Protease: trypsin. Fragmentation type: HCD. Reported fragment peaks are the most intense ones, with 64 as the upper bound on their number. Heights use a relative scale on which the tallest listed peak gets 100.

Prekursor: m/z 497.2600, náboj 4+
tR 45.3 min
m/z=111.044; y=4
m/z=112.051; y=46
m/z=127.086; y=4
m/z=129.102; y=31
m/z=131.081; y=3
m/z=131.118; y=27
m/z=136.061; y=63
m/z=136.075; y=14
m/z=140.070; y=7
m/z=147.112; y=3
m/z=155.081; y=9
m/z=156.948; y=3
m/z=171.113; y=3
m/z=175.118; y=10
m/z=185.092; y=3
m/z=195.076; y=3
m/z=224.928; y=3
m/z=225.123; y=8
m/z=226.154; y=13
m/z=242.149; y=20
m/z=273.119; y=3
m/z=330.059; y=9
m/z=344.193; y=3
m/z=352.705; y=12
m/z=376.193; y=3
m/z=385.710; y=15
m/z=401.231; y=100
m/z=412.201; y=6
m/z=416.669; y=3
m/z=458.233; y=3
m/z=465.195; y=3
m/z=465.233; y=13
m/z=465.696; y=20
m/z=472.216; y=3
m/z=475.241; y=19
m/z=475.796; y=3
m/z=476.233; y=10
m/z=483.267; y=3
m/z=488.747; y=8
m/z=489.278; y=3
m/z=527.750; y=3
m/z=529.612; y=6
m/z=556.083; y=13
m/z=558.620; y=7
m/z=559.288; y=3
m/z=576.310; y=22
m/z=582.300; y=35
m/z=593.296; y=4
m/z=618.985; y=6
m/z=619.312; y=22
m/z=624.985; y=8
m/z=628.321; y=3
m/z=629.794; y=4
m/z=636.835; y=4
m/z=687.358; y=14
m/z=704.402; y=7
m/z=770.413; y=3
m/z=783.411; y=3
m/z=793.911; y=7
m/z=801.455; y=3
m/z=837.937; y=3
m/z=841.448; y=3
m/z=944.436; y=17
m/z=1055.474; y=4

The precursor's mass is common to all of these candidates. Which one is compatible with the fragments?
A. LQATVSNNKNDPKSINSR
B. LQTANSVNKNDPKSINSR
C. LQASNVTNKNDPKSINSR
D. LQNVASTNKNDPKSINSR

LQASNVTNKNDPKSINSR, candidate C.

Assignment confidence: fairly high, 90%
Fragment ions: 401.231 y7++ | 582.300 y16+++ | 576.310 y5 | 242.149 b2 | 687.358 y12++ | 352.705 y6++ | 175.118 y1 | 624.985 y17+++ | 225.123 b2-NH3 | 793.911 y14++ | 704.402 y6 | 558.620 y15+++ | 529.612 y14+++ | 636.835 y11++ | 593.296 b11++ | 472.216 int(NKND) | 489.278 y4 | 273.119 int(ASN) | 458.233 int(TNKN) | 801.455 y7 | 344.193 y6-NH3++ | 376.193 y3 | 628.321 y11-NH3++